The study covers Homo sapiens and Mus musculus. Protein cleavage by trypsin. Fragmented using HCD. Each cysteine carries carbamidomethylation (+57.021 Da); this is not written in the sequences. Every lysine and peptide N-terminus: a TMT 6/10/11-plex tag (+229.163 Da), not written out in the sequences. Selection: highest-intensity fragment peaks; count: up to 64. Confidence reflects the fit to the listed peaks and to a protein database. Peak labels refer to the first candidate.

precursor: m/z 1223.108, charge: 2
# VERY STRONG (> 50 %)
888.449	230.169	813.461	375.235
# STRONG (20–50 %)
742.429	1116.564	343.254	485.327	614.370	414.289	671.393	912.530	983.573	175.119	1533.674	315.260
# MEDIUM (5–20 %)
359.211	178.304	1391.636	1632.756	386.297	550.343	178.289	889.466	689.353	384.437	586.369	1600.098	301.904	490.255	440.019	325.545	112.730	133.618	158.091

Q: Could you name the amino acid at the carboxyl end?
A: Arginine, R.

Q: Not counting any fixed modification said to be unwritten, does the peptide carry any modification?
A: No.

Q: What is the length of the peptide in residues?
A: The peptide has 23 residues.

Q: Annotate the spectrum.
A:
- y1 +R, 175.119
- y3 +TV, 375.235
- y4 +D, 490.255
- y6 +AQ, 689.353
- y9 +GAA, 888.449
- y11 +LD, 1116.564
- y13 +CD, 1391.636
- y15 +AA, 1533.674
- y16 +V, 1632.756
- b1 +L, 343.254
- b2 +A, 414.289
- b3 +A, 485.327
- b4 +E, 614.370
- b5 +G, 671.393
- b6 +A, 742.429
- b7 +A, 813.461
- b8 +V, 912.530
- b9 +A, 983.573
- y1-NH3, 158.091
- a1, 315.260
- a2, 386.297
- intact tag, 230.169

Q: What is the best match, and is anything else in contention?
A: LAAEGAAVAACDLDGAAAQDTVR
Confidence in the match: probable, 90%

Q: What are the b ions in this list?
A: b1, b2, b3, b4, b5, b6, b7, b8 and b9.

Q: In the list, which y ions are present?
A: y1, y3, y4, y6, y9, y11, y13, y15 and y16.

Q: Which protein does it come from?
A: (3R)-3-hydroxyacyl-CoA dehydrogenase (Hsd17b8, P50171, Mus musculus), residues 29 to 51.